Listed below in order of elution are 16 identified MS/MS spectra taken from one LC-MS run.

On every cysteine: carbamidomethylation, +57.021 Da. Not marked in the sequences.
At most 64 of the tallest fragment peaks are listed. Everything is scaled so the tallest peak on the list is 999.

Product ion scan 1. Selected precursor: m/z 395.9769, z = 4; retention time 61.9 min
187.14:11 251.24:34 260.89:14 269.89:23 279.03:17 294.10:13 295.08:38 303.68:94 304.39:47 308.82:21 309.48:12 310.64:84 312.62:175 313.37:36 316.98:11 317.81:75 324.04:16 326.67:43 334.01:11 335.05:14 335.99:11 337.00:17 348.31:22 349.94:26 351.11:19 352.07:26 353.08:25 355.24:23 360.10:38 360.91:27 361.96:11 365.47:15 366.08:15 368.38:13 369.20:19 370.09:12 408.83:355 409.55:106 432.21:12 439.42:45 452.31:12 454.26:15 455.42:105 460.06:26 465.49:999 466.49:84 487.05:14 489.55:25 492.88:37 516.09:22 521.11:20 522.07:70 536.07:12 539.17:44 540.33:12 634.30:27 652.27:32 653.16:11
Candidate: DAHQSLLATRVRTI (confidence 99%)
Calculated mass: 1579.8794 Da
Bond coverage: 3 of 13
Taxon: Schizosaccharomyces pombe
Measured neutral mass: 1579.878 Da
Annotation:
310.64  y8 3+
408.83  y7 2+
465.49  y8 2+
539.17  b5
540.33  b5 isotope
634.30  b6-H2O
652.27  b6
653.16  b6 isotope

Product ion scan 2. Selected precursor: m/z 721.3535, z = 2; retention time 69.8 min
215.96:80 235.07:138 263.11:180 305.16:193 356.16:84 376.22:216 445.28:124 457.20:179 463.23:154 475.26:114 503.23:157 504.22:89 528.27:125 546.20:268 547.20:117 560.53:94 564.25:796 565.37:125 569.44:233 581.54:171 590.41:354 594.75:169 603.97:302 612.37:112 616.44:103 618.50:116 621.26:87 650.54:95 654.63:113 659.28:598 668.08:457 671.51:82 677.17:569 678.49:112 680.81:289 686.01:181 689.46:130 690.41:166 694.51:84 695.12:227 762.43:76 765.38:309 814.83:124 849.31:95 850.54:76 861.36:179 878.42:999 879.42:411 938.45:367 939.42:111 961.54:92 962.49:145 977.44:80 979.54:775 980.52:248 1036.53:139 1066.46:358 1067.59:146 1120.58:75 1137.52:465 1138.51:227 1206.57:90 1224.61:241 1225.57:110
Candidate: DFIKNM[Oxidation]ITGTSQA (confidence 99%)
Calculated mass: 1440.6919 Da
Bond coverage: 9 of 12
Measured neutral mass: 1440.692 Da
Annotation:
235.07  a2
263.11  b2
305.16  y3
376.22  b3
463.23  y5
564.25  y6
565.37  y6 isotope
569.44  b10 2+
590.41  y11 2+
677.17  y7 or b12 2+
765.38  b6
861.36  b7-NH3
878.42  b7
879.42  b7 isotope
938.45  y9
939.42  y9 isotope
961.54  b8-H2O
962.49  b8-NH3
979.54  b8
980.52  b8 isotope
1036.53  b9
1066.46  y10
1067.59  y10 isotope
1120.58  b10-NH3
1137.52  b10
1138.51  b10 isotope
1206.57  b11-H2O
1224.61  b11
1225.57  b11 isotope

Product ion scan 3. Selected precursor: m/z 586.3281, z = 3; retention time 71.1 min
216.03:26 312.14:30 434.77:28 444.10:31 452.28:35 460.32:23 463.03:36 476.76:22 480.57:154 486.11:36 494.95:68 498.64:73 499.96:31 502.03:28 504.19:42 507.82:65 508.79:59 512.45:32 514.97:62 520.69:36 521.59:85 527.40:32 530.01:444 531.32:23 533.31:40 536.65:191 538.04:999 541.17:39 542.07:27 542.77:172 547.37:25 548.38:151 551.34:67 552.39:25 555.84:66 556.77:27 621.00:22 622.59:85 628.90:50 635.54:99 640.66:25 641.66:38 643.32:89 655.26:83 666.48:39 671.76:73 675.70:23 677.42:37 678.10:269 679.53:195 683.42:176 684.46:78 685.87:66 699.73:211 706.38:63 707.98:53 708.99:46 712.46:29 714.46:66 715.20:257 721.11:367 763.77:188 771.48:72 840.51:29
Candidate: DGRTIRYPDPLIKVN (confidence 99%)
Calculated mass: 1755.9632 Da
Bond coverage: 8 of 14
Measured neutral mass: 1755.962 Da
Annotation:
480.57  b8 2+
530.01  y9 2+
538.04  b9 2+
548.38  y14 3+
643.32  b11 2+
683.42  y6
684.46  y6 isotope
699.73  b12 2+
715.20  y12 2+
763.77  b13 2+

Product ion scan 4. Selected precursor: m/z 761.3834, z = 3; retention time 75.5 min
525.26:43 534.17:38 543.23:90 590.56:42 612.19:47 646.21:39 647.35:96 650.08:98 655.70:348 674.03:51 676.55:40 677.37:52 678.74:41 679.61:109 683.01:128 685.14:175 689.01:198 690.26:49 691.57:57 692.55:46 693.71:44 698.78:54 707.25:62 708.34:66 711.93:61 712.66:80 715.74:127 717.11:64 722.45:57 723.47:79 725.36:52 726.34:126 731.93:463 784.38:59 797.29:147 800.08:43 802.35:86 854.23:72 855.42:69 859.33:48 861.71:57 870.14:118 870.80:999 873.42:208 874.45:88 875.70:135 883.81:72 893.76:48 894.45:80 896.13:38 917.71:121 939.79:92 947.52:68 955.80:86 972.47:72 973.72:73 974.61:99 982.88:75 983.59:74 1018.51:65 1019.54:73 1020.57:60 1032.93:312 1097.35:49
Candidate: DDFRLKYENEVALRQSVEA (confidence 99%)
Calculated mass: 2281.1339 Da
Bond coverage: 8 of 18
Taxon: Homo sapiens
Measured neutral mass: 2281.128 Da
Annotation:
647.35  b5
655.70  b10 2+
689.01  b17 3+ or y6
731.93  b18 3+ or b12-H2O 2+
784.38  y7-H2O
797.29  b13 2+
802.35  y7
873.42  y8
874.45  y8 isotope
875.70  b14 2+
939.79  b15 2+
972.47  y9
1032.93  b17 2+

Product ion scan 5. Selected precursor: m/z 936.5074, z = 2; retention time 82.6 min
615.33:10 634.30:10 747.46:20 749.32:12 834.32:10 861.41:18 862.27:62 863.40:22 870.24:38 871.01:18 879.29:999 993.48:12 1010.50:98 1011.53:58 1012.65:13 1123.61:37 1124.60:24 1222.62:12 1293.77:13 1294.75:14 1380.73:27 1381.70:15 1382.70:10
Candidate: DGYRSAVLPANLLQAQR (confidence 90%)
Calculated mass: 1871.0013 Da
Bond coverage: 5 of 16
Taxon: Schizosaccharomyces pombe
Measured neutral mass: 1871.000 Da
Annotation:
615.33  y5
749.32  b7
862.27  b8
863.40  b8 isotope
879.29  y16 2+
1010.50  y9
1011.53  y9 isotope
1123.61  y10
1124.60  y10 isotope
1380.73  y13
1381.70  y13 isotope

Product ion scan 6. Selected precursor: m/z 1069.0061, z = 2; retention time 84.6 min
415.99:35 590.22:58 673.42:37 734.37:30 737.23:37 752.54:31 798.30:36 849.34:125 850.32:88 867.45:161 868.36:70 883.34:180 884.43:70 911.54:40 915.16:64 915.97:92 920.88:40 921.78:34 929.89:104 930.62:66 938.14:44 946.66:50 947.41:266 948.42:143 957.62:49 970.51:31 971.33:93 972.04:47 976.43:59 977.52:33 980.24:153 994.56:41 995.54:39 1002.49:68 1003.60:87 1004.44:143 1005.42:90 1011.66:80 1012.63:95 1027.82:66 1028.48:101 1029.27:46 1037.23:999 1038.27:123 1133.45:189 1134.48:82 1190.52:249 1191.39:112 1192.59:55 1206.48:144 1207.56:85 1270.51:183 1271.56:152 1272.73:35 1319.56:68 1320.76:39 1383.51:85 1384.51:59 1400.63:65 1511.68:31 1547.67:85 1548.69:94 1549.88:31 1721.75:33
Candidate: DEAYFKIHGEPLFSSHM[Oxidation]L (confidence 99%)
Calculated mass: 2135.9986 Da
Bond coverage: 12 of 17
Taxon: Schizosaccharomyces pombe
Measured neutral mass: 2135.998 Da
Annotation:
590.22  y5
849.34  b7-H2O
850.32  y7 or b7-NH3
867.45  b7
868.36  b7 isotope
911.54  y15 2+
929.89  b16 2+
947.41  y8
948.42  y8 isotope
976.43  a8
1002.49  y17-H2O 2+
1003.60  b17 2+
1004.44  b8
1005.42  b8 isotope
1011.66  y17 2+
1133.45  y10
1134.48  y10 isotope
1190.52  b10
1191.39  b10 isotope
1270.51  y11
1271.56  y11 isotope
1383.51  y12
1384.51  y12 isotope
1400.63  b12
1511.68  y13
1547.67  b13
1548.69  b13 isotope
1721.75  b15

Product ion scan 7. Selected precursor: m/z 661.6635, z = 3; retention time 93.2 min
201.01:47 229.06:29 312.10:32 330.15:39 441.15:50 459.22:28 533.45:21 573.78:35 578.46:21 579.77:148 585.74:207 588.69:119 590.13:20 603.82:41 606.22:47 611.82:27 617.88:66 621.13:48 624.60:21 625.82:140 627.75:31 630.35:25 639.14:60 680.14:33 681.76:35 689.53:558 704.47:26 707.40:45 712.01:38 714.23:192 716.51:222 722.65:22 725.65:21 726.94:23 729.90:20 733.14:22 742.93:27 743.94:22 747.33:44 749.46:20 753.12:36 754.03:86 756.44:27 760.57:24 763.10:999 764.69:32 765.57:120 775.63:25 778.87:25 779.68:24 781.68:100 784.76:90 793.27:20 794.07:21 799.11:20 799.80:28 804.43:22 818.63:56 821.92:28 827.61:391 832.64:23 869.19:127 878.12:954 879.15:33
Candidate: DITEFTPLACAYARARGA (confidence 90%)
Calculated mass: 1981.9680 Da
Bond coverage: 6 of 17
Taxon: Schizosaccharomyces pombe
Measured neutral mass: 1981.969 Da
Annotation:
229.06  b2
330.15  b3
441.15  b4-H2O
459.22  b4
579.77  y16-H2O 3+
585.74  y16 3+
606.22  b5
689.53  y13 2+
707.40  b6
754.03  y14-H2O 2+
763.10  y14 2+
804.43  b7
827.61  y15 2+
869.19  y16-H2O 2+
878.12  y16 2+

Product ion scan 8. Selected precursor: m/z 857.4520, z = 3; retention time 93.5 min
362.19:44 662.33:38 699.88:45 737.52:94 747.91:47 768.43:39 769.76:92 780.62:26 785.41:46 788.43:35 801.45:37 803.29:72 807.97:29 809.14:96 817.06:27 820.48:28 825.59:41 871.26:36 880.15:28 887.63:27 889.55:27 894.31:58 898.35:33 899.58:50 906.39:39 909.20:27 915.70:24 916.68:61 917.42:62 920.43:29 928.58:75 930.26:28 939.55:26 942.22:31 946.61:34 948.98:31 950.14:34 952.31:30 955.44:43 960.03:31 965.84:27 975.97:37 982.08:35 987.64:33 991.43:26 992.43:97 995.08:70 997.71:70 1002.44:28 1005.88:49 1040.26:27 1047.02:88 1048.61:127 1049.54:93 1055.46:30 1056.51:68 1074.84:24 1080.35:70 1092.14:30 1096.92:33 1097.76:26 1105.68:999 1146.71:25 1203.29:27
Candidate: DMMLKHNVKHVFGYPGGAILPVF (confidence 90%)
Calculated mass: 2569.3338 Da
Bond coverage: 5 of 22
Taxon: Schizosaccharomyces pombe
Measured neutral mass: 2569.334 Da
Annotation:
362.19  y3
737.52  y14 2+
769.76  b13 2+ or b21 3+
801.45  y15 2+
992.43  b18 2+
1048.61  b19 2+

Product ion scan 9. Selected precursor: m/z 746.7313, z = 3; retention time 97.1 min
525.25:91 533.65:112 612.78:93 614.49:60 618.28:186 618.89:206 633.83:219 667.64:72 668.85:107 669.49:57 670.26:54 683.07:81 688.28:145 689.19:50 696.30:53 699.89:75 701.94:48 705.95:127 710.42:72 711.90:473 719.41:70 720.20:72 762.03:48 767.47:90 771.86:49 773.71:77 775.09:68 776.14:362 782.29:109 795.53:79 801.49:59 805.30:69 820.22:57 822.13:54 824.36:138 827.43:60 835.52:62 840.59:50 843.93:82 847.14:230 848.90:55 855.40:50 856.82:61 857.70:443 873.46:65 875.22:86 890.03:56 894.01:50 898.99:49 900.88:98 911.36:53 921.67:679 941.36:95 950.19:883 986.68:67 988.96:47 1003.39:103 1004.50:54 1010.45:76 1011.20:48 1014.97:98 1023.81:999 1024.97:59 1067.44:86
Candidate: DKVVAARDPIGITTLYQGFSS (confidence 99%)
Calculated mass: 2237.1692 Da
Bond coverage: 12 of 20
Taxon: Schizosaccharomyces pombe
Measured neutral mass: 2237.172 Da
Annotation:
525.25  y5
533.65  b10 2+
618.28  b12 2+
633.83  b18 3+
668.85  b13 2+
688.28  y6
689.19  y6 isotope
711.90  b20 3+
776.14  b15 2+
801.49  y7
855.40  b8
857.70  b16 2+
898.99  y17 2+
921.67  b17 2+
950.19  b18 2+
1003.39  y9
1004.50  y9 isotope
1023.81  b19 2+
1067.44  b20 2+

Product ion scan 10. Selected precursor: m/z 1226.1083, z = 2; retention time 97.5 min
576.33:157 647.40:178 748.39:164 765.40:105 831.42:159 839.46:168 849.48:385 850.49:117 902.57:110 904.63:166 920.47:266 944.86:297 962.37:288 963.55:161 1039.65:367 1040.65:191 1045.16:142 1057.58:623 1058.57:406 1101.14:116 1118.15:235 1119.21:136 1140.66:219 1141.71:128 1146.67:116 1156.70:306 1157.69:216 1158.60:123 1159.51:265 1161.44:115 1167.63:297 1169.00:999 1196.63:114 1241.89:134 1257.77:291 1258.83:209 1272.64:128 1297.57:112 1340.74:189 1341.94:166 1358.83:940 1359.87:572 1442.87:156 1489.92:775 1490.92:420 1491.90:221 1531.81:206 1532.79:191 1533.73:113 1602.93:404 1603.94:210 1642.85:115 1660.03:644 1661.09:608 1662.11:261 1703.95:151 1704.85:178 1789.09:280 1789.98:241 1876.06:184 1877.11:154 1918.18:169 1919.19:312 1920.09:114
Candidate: DTFGIEEGLMTTVHATTATQKTV (confidence 99%)
Calculated mass: 2450.1999 Da
Bond coverage: 15 of 22
Measured neutral mass: 2450.202 Da
Annotation:
576.33  y5
647.40  y6
748.39  y7
831.42  b8-H2O
849.48  b8 or y8
902.57  y9-H2O
920.47  y9
962.37  b9
963.55  b9 isotope
1039.65  y10-H2O
1040.65  y10-H2O isotope
1057.58  y10
1058.57  y10 isotope
1118.15  y21 2+
1156.70  y11
1157.69  y11 isotope
1169.00  y22 2+
1257.77  y12
1258.83  y12 isotope
1340.74  y13-H2O
1341.94  y13-H2O isotope
1358.83  y13
1359.87  y13 isotope
1489.92  y14
1490.92  y14 isotope
1531.81  b14
1532.79  b14 isotope
1602.93  y15
1603.94  y15 isotope
1642.85  y16-NH3
1660.03  y16
1661.09  y16 isotope
1703.95  b16
1704.85  b16 isotope
1789.09  y17
1789.98  y17 isotope
1876.06  b18
1877.11  b18 isotope
1918.18  y18

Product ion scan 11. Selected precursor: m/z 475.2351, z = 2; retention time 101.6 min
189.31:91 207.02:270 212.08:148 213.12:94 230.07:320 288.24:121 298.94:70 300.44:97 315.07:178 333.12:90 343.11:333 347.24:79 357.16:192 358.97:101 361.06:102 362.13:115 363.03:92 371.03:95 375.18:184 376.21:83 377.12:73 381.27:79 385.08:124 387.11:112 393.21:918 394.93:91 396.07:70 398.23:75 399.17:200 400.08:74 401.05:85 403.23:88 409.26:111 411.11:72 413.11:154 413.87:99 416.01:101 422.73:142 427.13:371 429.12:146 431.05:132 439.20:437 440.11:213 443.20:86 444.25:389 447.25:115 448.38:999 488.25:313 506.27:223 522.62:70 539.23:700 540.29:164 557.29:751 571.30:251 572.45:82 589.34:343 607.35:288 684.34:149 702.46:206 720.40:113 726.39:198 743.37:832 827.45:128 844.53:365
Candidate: DNLTLWTS (confidence 99%)
Calculated mass: 948.4553 Da
Bond coverage: 6 of 7
Measured neutral mass: 948.456 Da
Annotation:
207.02  y2
212.08  b2-H2O
230.07  b2
343.11  b3
375.18  y3-H2O
393.21  y3
444.25  b4
506.27  y4
557.29  b5
607.35  y5
720.40  y6
726.39  b6-NH3
743.37  b6
827.45  b7-NH3
844.53  b7

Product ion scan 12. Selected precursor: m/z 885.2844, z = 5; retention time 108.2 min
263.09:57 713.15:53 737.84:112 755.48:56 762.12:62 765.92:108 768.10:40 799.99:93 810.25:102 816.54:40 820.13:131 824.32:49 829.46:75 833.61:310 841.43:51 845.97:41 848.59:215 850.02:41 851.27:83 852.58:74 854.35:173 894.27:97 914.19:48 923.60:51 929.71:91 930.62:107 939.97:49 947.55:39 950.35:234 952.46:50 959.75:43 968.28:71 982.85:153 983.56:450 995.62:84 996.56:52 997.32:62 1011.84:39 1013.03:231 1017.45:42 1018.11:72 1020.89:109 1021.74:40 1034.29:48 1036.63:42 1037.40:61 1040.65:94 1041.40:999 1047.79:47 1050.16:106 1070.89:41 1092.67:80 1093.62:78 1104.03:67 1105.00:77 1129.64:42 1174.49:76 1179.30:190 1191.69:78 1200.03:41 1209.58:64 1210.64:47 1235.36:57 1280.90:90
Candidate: DIKAAKPKPENKLTYQQLTDLYVELSKKYPIVSIEDPF (confidence 90%)
Calculated mass: 4421.3774 Da
Bond coverage: 4 of 37
Taxon: Schizosaccharomyces pombe
Measured neutral mass: 4421.386 Da
Annotation:
263.09  y2
768.10  b14 2+
852.58  b8
1235.36  y21 2+

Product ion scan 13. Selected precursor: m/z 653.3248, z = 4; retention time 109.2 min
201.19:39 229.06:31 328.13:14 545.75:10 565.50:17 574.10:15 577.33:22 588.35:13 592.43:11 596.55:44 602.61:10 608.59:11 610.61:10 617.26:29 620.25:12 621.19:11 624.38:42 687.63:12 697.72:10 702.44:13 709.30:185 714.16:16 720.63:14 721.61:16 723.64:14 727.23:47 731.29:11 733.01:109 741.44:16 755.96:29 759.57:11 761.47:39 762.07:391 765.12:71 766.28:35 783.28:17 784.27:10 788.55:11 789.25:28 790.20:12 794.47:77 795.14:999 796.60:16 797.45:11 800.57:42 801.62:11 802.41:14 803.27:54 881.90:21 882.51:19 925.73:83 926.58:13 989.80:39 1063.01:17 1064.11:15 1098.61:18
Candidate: DIVSAFQSYGEFITGKIDEPTRH (confidence 90%)
Calculated mass: 2609.2762 Da
Bond coverage: 9 of 22
Taxon: Schizosaccharomyces pombe
Measured neutral mass: 2609.270 Da
Annotation:
201.19  a2
229.06  b2
577.33  y10 2+
709.30  y18 3+
733.01  y19 3+
761.47  b7
762.07  y20 3+
795.14  y21 3+
800.57  y14 2+
881.90  y15 2+
925.73  y16 2+
989.80  y17 2+

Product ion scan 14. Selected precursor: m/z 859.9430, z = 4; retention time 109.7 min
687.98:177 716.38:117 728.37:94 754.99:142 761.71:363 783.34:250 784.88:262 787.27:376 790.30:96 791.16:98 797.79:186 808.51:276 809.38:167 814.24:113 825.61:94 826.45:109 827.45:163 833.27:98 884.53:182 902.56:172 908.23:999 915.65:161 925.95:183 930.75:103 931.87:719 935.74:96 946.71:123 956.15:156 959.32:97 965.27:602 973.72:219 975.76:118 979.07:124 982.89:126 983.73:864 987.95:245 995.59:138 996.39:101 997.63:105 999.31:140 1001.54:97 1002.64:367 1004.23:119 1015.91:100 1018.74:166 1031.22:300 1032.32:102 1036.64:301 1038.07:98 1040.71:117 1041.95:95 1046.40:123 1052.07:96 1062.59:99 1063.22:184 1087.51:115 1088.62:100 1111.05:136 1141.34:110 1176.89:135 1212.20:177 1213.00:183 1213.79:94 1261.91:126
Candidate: DFFDGRALNKSINPDEAVAYGAAVQAAVLTNKA (confidence 90%)
Calculated mass: 3435.7423 Da
Bond coverage: 10 of 32
Taxon: Schizosaccharomyces pombe
Measured neutral mass: 3435.743 Da
Annotation:
716.38  y7
787.27  y8
908.23  b26 3+
915.65  y9
931.87  y19 2+ or b27 3+
995.59  b18 2+
1002.64  b29 3+
1031.22  b19 2+
1036.64  b9
1141.34  b21 2+
1176.89  b22 2+
1212.20  b23 2+
1261.91  b24 2+

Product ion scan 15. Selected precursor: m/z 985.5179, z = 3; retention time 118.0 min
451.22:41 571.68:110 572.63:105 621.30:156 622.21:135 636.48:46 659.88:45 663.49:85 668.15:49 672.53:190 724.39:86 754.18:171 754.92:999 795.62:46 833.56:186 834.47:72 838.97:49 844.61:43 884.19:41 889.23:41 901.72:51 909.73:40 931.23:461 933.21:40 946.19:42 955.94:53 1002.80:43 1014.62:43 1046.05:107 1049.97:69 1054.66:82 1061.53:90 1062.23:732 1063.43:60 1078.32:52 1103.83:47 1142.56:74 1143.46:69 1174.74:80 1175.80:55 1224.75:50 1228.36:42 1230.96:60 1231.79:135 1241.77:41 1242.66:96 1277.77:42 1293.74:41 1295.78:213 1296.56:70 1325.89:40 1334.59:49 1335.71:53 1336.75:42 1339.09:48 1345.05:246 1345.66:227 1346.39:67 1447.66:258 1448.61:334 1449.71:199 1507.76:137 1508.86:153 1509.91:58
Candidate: DCNLLGKFELSGIPPAPRGVPQIEVTF (confidence 90%)
Calculated mass: 2953.5372 Da
Bond coverage: 6 of 26
Measured neutral mass: 2953.532 Da
Annotation:
724.39  b13 2+
754.18  y14 2+
833.56  y7
834.47  y7 isotope
1061.53  b20 2+
1242.66  y11
1277.77  b11
1334.59  b12
1345.05  b25 2+
1447.66  b13
1507.76  y14
1508.86  y14 isotope

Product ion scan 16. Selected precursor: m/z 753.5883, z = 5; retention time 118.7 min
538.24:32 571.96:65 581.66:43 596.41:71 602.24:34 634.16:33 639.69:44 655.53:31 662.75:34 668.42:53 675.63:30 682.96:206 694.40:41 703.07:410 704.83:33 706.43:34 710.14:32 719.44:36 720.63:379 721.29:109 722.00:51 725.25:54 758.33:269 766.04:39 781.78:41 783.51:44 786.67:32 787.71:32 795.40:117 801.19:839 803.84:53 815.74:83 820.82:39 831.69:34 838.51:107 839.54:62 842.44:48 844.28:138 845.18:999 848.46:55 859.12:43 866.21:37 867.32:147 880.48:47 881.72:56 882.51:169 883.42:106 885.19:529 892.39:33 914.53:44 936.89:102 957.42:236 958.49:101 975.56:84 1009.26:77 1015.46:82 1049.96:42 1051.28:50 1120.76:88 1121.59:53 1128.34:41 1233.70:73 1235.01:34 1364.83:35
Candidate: DLAGRDLTDYLMKILMERGYTFSTTAEREIVR (confidence 90%)
Calculated mass: 3762.9073 Da
Bond coverage: 8 of 31
Taxon: Schizosaccharomyces pombe
Measured neutral mass: 3762.905 Da
Annotation:
682.96  b12 2+ or y17 3+
720.63  y18 3+
758.33  y19 3+
783.51  y6-H2O
801.19  y6 or y20 3+
815.74  y14 2+
842.44  b8
882.51  y22 3+
936.89  y23 3+
957.42  b9
958.49  b9 isotope
1120.76  b10 or b29-H2O 3+
1233.70  b11
1364.83  b12

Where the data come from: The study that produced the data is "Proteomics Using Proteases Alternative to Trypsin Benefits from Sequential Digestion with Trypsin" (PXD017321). Species of origin: Schizosaccharomyces pombe OY26. Experimental condition: strain: oy26; material: whole cell lysate; extract: in-gel digest with AspN. Enzymatic digestion was performed using Asp-N. Instrument: LTQ Orbitrap Elite, CID. Fragment m/z values are accurate only to about 0.5.